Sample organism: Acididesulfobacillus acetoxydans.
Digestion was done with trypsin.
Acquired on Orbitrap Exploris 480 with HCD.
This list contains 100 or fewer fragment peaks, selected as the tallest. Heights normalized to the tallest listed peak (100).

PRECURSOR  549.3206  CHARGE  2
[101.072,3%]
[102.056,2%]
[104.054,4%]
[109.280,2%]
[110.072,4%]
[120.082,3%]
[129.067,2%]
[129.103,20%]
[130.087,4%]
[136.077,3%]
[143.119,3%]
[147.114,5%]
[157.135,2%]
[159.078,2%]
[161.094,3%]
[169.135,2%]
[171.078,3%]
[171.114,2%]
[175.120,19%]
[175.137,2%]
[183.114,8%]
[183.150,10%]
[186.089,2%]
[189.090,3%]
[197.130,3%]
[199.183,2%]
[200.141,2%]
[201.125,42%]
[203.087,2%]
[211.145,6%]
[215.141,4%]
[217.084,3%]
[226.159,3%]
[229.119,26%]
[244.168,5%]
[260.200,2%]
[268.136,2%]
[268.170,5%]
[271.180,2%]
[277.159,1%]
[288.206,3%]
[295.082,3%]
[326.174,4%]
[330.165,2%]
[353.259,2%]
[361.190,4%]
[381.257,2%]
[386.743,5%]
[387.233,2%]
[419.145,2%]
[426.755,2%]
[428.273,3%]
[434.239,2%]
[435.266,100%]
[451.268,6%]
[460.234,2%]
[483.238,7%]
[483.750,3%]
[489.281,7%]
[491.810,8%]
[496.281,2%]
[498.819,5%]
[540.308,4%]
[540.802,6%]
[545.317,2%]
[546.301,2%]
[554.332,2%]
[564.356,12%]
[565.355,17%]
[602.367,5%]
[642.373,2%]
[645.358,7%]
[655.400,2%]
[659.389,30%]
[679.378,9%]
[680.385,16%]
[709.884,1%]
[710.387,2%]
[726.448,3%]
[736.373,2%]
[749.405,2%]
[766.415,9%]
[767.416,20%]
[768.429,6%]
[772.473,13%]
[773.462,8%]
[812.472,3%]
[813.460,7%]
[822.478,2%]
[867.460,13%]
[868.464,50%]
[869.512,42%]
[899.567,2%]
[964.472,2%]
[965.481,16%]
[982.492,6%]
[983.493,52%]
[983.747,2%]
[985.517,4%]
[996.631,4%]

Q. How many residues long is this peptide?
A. The peptide is 10 residues long.

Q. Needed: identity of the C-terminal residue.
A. Arginine (R).

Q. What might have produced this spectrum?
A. DLPLGIKGER (0.99)

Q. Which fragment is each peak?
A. Imm-E (102.056), internal-LG-CO (143.119), internal-LG (171.114), y1 (175.120), internal-LP-CO (183.150), a2 (201.125), internal-LP (211.145), b2 (229.119), internal-PLG (268.170), b3 (326.174), y3 (361.190), y7++ (386.743), y8-NH3++ (426.755), y8++ (435.266), y4 (489.281), y9++ (491.810), b5 (496.281), y5 (602.367), y6 (659.389), y7 (772.473)
Apparently also in the isolation window: IDTSDIYIR, 2+, precursor 548.29. Ions: y2 (288.206), y3 (451.268), y4 (564.356), y5 (679.378), y6 (766.415), y7 (867.460), y8 (982.492)